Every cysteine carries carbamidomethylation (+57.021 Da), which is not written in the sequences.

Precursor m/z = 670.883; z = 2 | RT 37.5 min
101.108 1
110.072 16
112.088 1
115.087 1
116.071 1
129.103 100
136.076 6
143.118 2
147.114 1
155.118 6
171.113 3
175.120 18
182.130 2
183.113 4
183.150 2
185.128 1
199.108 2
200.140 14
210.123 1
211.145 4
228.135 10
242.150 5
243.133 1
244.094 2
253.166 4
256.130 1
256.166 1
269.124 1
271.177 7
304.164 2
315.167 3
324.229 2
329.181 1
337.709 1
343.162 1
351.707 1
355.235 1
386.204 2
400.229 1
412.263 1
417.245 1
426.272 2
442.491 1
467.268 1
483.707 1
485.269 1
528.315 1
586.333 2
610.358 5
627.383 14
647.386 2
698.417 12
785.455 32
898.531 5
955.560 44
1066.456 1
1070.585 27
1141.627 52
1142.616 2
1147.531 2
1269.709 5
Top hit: AKADGLSAPLIER
Certainty: 99%
Modified residues: none
Formula: C58H101N17O19
Matched intensity: 60%
Cleavages seen: 11 of 12
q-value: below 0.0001
Source protein: Gamma-glutamyl phosphate reductase (proA, A0A0B7GY54)
Location: 52-64
Precursor neutral mass: 1339.751 Da
Order not shown by the fragments: P9-L10
Ion assignments: 101.11 is immonium K, 112.09 is immonium R-NH3, 143.12 is internal-GL-CO, 171.11 is internal-GL, 175.12 is y1, 182.13 is b2-H2O, 183.11 is b2-NH3, 183.15 is internal-PL-CO, 200.14 is b2, 211.15 is internal-PL, 243.13 is internal-IE, 244.09 is internal-ADG, 253.17 is b3-H2O, 256.13 is internal-SAP, 271.18 is b3, 304.16 is y2, 315.17 is internal-KAD, 324.23 is internal-PLI, 329.18 is internal-GLSA, 386.20 is b4, 417.25 is y3, 610.36 is y5-NH3, 627.38 is y5, 698.42 is y6, 785.46 is y7, 898.53 is y8, 955.56 is y9, 1070.59 is y10, 1141.63 is y11, 1269.71 is y12

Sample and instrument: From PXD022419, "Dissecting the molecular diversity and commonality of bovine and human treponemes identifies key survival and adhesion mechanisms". The sample: material: cell pellet. Digestion protease: trypsin. The data come from Q Exactive.